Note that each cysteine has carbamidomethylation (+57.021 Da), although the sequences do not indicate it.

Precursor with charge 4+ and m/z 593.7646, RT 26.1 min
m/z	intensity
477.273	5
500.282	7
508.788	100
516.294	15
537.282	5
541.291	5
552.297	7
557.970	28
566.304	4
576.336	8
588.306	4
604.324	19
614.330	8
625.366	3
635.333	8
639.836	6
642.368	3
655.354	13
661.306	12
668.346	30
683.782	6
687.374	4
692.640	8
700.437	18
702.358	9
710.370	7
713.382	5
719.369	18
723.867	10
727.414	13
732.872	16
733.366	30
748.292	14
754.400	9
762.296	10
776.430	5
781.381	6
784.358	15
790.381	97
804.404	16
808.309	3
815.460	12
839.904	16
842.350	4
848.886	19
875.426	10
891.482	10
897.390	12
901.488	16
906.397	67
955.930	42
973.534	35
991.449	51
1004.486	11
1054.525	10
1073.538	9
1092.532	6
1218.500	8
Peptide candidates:
- MMQAVDEERYDEAAEWRDK	99%
Mods: none
Chemical formula: C99H150N28O36S2
Theoretical neutral mass: 2371.0209 Da
Error: +3.5 ppm
Intensity explained: 32%
Bonds covered: 10 of 18
Order not shown by the fragments: M1-Q3, E8-D11, W16-K19
Annotation: y4 at 604.32, y16+++ at 661.31, y5 at 733.37, y12++ at 784.36, y6 at 804.40, y13++ at 848.89, y7 at 875.43, y14-H2O++ at 897.39, y14++ at 906.40, y15++ at 955.93, y16++ at 991.45, y8 at 1004.49

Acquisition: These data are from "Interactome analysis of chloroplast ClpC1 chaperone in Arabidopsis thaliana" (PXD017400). Source species: Arabidopsis thaliana. Digestion protease: trypsin. Run on Q Exactive.